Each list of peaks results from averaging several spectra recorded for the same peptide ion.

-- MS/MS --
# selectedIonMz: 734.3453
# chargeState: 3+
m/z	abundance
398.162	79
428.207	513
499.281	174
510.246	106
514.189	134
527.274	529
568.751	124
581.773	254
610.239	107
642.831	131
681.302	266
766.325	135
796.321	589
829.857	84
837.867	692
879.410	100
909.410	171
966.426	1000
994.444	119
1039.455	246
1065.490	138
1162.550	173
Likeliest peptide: VNVDVPQGDDPVGIDMQSMGK
Assignment confidence: 0.90
PTMs: none
Elemental formula: C91H149N25O34S2
Theoretical neutral mass: 2200.0140 Da
Intensity explained: 88%
Order not fixed by the main ion series: V1-N2, V3-D4, P6-D10, M16-K21
Assignments:
- 681.302: y6+
- 796.321: y7+
- 909.410: y8+
- 966.426: y9+
- 1065.490: y10+
- 1162.550: y11+
- 581.773: y11++
- 837.867: y16++
- 994.444: y19++
- 428.207: b4+
- 527.274: b5+
- 1039.455: b10+
- 510.246: b5-NH3+
- 499.281: a5+
- 398.162: int PQGD
- 610.239: int PQGDDP

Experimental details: Sample from Zea mays. The spectra were recorded with CID fragmentation.